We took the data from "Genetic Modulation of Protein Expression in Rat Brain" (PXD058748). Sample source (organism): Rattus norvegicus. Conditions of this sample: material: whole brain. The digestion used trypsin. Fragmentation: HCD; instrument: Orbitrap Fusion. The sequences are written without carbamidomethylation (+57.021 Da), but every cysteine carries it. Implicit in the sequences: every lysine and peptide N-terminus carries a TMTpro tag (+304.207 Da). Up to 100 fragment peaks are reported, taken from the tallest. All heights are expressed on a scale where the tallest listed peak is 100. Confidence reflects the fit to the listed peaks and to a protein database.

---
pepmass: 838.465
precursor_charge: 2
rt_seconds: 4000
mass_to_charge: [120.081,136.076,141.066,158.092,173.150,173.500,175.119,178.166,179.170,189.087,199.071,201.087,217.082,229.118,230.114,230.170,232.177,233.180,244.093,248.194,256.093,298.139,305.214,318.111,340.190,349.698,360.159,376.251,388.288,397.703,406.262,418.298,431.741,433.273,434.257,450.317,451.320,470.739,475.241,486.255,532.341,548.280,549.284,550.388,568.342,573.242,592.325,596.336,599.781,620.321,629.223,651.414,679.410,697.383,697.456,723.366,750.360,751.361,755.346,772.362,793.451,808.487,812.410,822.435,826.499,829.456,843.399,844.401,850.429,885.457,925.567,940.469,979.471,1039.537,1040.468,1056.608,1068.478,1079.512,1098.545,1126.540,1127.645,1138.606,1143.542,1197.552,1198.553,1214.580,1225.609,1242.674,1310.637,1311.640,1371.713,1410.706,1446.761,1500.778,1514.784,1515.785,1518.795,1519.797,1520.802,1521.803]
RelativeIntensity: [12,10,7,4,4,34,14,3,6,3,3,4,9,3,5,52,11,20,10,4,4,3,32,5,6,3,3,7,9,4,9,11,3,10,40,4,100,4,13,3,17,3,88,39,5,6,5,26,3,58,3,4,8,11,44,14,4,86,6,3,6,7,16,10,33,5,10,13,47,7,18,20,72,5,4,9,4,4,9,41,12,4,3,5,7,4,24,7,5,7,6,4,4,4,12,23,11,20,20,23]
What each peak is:
451.320 → y(1)
549.284 → b(2)
751.361 → b(4)
979.471 → b(6)
620.321 → b(3)
850.429 → b(5)
697.456 → y(3)
1126.540 → b(7)
434.257 → b(1)
550.388 → y(2)
826.499 → y(4)
305.214 → tag ion
1225.609 → b(8)
925.567 → y(5)
723.366 → a(4)
120.081 → immonium F
1127.645 → y(7)
822.435 → a(5)
1056.608 → y(6)
1098.545 → a(7)
406.262 → a(1)
808.487 → y(4)-H2O
1242.674 → y(8)
592.325 → a(3)
829.456 → precursor-H2O++
318.111 → int DAM
360.159 → int MVE
229.118 → int VE
Putative peptide: EDAMVEFVK
Assignment confidence: secure, 99%
Mods: only the fixed ones
Chemical formula: C63[13C]14H124N12[15N]4O22S
Matched intensity: 57%
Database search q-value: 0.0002
From protein: Golgi resident protein GCP60 (Acbd3, Q7TNY6)
Position in protein: 152-160
Neutral mass: 1674.915 Da
Order not fixed by the main ion series: none
Another precursor seems to contribute: AGYTDQVVIGM[+15.9949]DVAASEFYR/3 at m/z 838.09, with y(1) 175.119, b(2) 433.273, b(3) 596.336, b(4) 697.383, y(6) 772.362, b(5) 812.410, y(7) 843.399, b(6) 940.469, b(7) 1039.537, b(8) 1138.606